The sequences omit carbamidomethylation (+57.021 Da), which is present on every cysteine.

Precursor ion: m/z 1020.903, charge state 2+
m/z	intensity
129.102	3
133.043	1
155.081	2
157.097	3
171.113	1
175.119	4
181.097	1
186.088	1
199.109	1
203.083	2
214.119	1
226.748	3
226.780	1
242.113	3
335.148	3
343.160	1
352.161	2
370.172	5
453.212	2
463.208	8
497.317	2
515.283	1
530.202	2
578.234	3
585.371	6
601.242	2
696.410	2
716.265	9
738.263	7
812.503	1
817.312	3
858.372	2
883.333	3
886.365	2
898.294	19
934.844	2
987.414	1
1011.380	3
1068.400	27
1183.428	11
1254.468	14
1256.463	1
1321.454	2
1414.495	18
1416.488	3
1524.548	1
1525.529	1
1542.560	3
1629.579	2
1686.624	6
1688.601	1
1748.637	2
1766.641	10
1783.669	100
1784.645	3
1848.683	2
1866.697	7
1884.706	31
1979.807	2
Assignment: (+43.01)-LTPGSQCADGLCCDQCR
Confidence in the match: 85%
Other contenders: other - 15%
Mods: carbamylation on the N-terminus
Theoretical neutral mass: 2039.7918 Da
Matched intensity: 85%
Cleavages seen: 16 of 16
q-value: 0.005
Observed mass: 2039.791 Da
Order taken from the database: none
Peaks accounted for:
1783.669 → y15
1884.706 → y16
1068.400 → y8
898.294 → y6
1414.495 → y11
1254.468 → y10
1183.428 → y9
1766.641 → y15-NH3
463.208 → y3
1866.697 → b16
738.263 → y5
1686.624 → y14
370.172 → int(PGSQ)
175.119 → y1
1011.380 → y7
129.102 → a1
883.333 → y15-H2O++
157.097 → b1
578.234 → y4
242.113 → int(PGS)
1542.560 → y12
335.148 → y2
1848.683 → b16-H2O
601.242 → int(PGSQCA)
530.202 → int(PGSQC)
1629.579 → y13
155.081 → int(PG)
858.372 → b8
1525.529 → y12-NH3
1524.548 → y12-H2O
171.113 → int(GL)
133.043 → immonium C(cam)
199.109 → int(TP)
181.097 → int(TP-H2O)
343.160 → int(TPGS)

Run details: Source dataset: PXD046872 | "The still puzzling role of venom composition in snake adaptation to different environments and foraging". Experimental condition: material: venom (pooled per species); extract: in-solution tryptic digest (FASP); setting: wild-caught, Amazon rainforest. The digest was prepared with trypsin. Acquired on Orbitrap Exploris 480.